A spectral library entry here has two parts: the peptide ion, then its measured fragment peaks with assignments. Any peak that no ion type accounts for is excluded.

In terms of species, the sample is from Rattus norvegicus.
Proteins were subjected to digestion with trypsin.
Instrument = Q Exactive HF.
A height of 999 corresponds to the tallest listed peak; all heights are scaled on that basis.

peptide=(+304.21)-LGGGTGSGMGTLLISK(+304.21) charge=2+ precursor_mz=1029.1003
<pre>
* 305.214: 301 tag ion
* 390.303: 212 a1+
* 418.298: 599 b1+
* 451.320: 433 y1+
* 475.320: 176 b2+
* 532.341: 120 b3+
* 538.352: 999 y2+
* 589.363: 135 b4+
* 651.436: 502 y3+
* 662.416: 49 a5+
* 690.410: 203 b5+
* 747.431: 147 b6+
* 764.520: 416 y4+
* 806.466: 46 a7+
* 834.463: 251 b7+
* 877.604: 227 y5+
* 891.485: 262 b8+
* 978.651: 103 y6+
* 994.529: 103 a9+
* 1022.526: 345 b9+
* 1035.673: 337 y7+
* 1079.547: 173 b10+
* 1152.600: 72 a11+
* 1162.583: 104 b11-H2O+
* 1166.715: 87 y8+
* 1180.595: 432 b11+
* 1223.738: 173 y9+
* 1265.686: 89 a12+
* 1275.668: 133 b12-H2O+
* 1293.680: 544 b12+
* 1310.770: 98 y10+
* 1367.788: 171 y11+
* 1378.769: 69 a13+
* 1388.750: 60 b13-H2O+
* 1406.763: 753 b13+
* 1468.836: 60 y12+
* 1501.835: 40 b14-H2O+
* 1519.847: 526 b14+
* 1525.860: 63 y13+
* 1582.879: 97 y14+
* 1588.867: 39 b15-H2O+
* 1606.878: 145 b15+
* 1621.890: 53 y15-H2O+
* 1639.902: 360 y15+
</pre>
Estimated probability: 0.99

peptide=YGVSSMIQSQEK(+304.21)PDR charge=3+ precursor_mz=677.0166
<pre>
* 136.076: 763 Y immonium
* 157.097: 28 int GV
* 159.113: 24 int VS-CO
* 175.119: 171 y1+
* 187.108: 44 int VS
* 191.085: 21 int SM-CO
* 193.097: 106 a2+
* 219.080: 19 int SM
* 221.092: 437 b2+
* 242.150: 18 int IQ
* 244.129: 45 int GVS
* 288.102: 67 int SSM-H2O
* 305.214: 90 tag ion
* 306.112: 41 int SSM
* 320.160: 59 b3+
* 370.172: 36 y3-NH3+
* 387.199: 147 y3+
* 389.182: 29 b4-H2O+
* 407.192: 22 b4+
* 419.196: 24 int SSMI
* 562.352: 17 int EK(+304.21)
* 637.344: 31 y8-H2O++
* 777.443: 25 int SQEK(+304.21)
* 819.500: 130 y4+
* 948.544: 65 y5+
* 1059.577: 29 y6-NH3+
* 1076.602: 78 y6+
* 1146.611: 29 y7-NH3+
* 1163.634: 327 y7+
* 1274.667: 148 y8-NH3+
* 1291.692: 447 y8+
* 1387.752: 17 y9-NH3+
* 1404.777: 449 y9+
* 1517.799: 18 y10-H2O+
* 1535.817: 265 y10+
* 1604.836: 34 y11-H2O+
* 1622.848: 430 y11+
* 1691.865: 82 y12-H2O+
* 1709.879: 999 y12+
* 1790.926: 16 y13-H2O+
* 1808.949: 114 y13+
* 1847.950: 32 y14-H2O+
* 1865.970: 274 y14+
</pre>
Estimated probability: 0.99

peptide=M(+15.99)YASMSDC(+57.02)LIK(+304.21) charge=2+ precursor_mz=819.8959
<pre>
* 136.076: 41 Y immonium
* 159.076: 20 int AS
* 191.085: 18 int SM-CO
* 219.080: 29 int SM
* 247.108: 137 b2-CH4SO+
* 272.106: 22 int ASM-H2O
* 283.111: 484 a2+
* 290.115: 24 int ASM
* 305.214: 69 tag ion
* 311.106: 479 b2+
* 318.145: 215 b3-CH4SO+
* 363.097: 49 int SDC(+57.02)
* 364.132: 50 b3-H2O+
* 382.143: 509 b3+
* 405.176: 63 b4-CH4SO+
* 441.180: 31 a4+
* 451.165: 170 b4-H2O+
* 451.320: 999 y1+
* 469.175: 114 b4+
* 476.181: 36 int SDC(+57.02)L
* 536.217: 14 b5-CH4SO+
* 564.404: 624 y2+
* 582.205: 22 b5-H2O+
* 600.215: 11 b5+
* 677.488: 255 y3+
* 802.275: 15 b7+
* 837.518: 328 y4+
* 934.535: 10 y5-H2O+
* 952.546: 238 y5+
* 1021.568: 42 y6-H2O+
* 1039.578: 477 y6+
* 1152.603: 15 y7-H2O+
* 1170.619: 173 y7+
* 1239.639: 37 y8-H2O+
* 1257.651: 277 y8+
* 1310.678: 16 y9-H2O+
* 1328.688: 107 y9+
</pre>
Estimated probability: 0.99

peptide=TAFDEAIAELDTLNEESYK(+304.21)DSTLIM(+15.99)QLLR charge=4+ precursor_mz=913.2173
<pre>
* 120.081: 661 F immonium
* 136.076: 341 Y immonium
* 145.097: 481 a2+
* 173.092: 455 b2+
* 175.119: 369 y1+
* 288.203: 166 y2+
* 305.214: 303 tag ion
* 316.114: 263 int DEA
* 357.177: 137 int LNE
* 429.197: 153 int DEAI
* 435.187: 150 b4+
* 463.182: 214 int AFDE
* 612.383: 227 y5-CH4SO+
* 617.257: 334 b6-H2O+
* 635.267: 474 b6+
* 676.380: 344 y5+
* 725.466: 242 y6-CH4SO+
* 730.341: 171 b7-H2O+
* 748.351: 343 b7+
* 798.435: 193 int SYK(+304.21)D
* 819.389: 227 b8+
* 838.550: 208 y7-CH4SO+
* 902.554: 215 y7+
* 939.599: 190 y8-CH4SO+
* 948.432: 241 b9+
* 1003.599: 172 y8+
* 1026.631: 341 y9-CH4SO+
* 1090.627: 268 y9+
* 1122.087: 154 y16-NH3++
* 1141.658: 276 y10-CH4SO+
* 1205.656: 228 y10+
* 1573.958: 280 y11-CH4SO+
* 1637.957: 413 y11+
* 1737.026: 297 y12-CH4SO+
* 1801.020: 443 y12+
* 1824.055: 488 y13-CH4SO+
* 1888.055: 766 y13+
* 1953.099: 475 y14-CH4SO+
* 2017.094: 558 y14+
* 2082.149: 336 y15-CH4SO+
* 2128.128: 164 y15-H2O+
* 2146.138: 353 y15+
* 2196.185: 999 y16-CH4SO+
* 2260.181: 898 y16+
* 2373.267: 299 y17+
* 2474.315: 179 y18+
* 2525.346: 173 y19-CH4SO+
* 2589.339: 222 y19+
</pre>
Estimated probability: 0.99

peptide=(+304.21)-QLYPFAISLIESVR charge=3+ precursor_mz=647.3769
<pre>
* 120.081: 53 F immonium
* 136.076: 528 Y immonium
* 157.133: 26 int AI-CO
* 158.092: 22 y1-NH3+
* 159.113: 12 int SV-CO
* 173.128: 33 int IS-CO
* 175.119: 89 y1+
* 185.128: 11 int AI
* 187.108: 14 int SV
* 201.123: 33 int IS
* 217.133: 199 int PF-CO
* 243.134: 12 int IE
* 245.128: 137 int PF
* 257.161: 16 y2-NH3+
* 274.187: 16 y2+
* 296.197: 16 int ISL-H2O
* 305.214: 23 tag ion
* 314.207: 16 int ISL
* 316.165: 166 int PFA
* 344.193: 21 y3-NH3+
* 361.219: 93 y3+
* 405.278: 29 a1+
* 433.273: 387 b1+
* 443.250: 10 int SLIE
* 473.234: 12 y4-NH3+
* 490.262: 100 y4+
* 518.362: 74 a2+
* 546.357: 691 b2+
* 603.346: 230 y5+
* 681.425: 166 a3+
* 709.420: 999 b3+
* 716.430: 187 y6+
* 785.449: 29 y7-H2O+
* 803.461: 609 y7+
* 806.473: 66 b4+
* 898.531: 18 y8-H2O+
* 916.545: 276 y8+
* 925.545: 36 a5+
* 953.541: 116 b5+
* 969.571: 17 y9-H2O+
* 987.583: 320 y9+
* 996.583: 22 a6+
* 1024.578: 140 b6+
* 1134.652: 161 y10+
* 1206.685: 22 b8-H2O+
* 1213.688: 22 y11-H2O+
* 1231.704: 295 y11+
</pre>
Estimated probability: 0.99